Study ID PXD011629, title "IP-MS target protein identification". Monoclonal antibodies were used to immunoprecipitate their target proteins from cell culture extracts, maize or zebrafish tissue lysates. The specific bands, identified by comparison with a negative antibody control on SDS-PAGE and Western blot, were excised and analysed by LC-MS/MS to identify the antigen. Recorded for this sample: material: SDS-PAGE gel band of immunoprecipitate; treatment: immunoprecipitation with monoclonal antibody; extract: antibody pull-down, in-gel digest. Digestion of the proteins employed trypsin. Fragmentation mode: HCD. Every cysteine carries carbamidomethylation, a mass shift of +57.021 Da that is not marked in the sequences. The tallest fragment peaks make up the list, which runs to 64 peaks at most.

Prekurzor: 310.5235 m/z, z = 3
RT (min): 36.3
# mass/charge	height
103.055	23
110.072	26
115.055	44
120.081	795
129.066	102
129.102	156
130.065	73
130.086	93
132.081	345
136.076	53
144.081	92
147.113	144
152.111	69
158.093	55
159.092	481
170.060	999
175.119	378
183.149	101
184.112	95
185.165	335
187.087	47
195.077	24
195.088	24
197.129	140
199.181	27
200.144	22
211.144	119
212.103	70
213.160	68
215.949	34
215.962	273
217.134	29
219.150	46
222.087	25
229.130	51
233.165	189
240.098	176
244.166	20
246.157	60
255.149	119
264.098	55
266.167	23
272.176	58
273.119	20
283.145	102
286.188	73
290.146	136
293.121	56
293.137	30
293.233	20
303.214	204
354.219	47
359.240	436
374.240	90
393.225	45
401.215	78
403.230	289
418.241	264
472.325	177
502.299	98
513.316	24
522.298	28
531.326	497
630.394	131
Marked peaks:
- y1 +K, 147.113
- y2 +R, 303.214
- y2++, 152.111
- y3 +D, 418.241
- y4 +I, 531.326
- y4++, 266.167
- y5 +V, 630.394
- y1-H2O, 129.102
- y1-NH3, 130.086
- y2-NH3, 286.188
- y3-NH3, 401.215
- y4-H2O, 513.316
- a2, 272.176
- Imm-W, 159.092
Call: WLVIDRK 0.99
Theoretical neutral mass: 928.5494 Da | Bond coverage: 5 of 6 | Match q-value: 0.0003 | Residues whose order the peaks leave open: W1-L2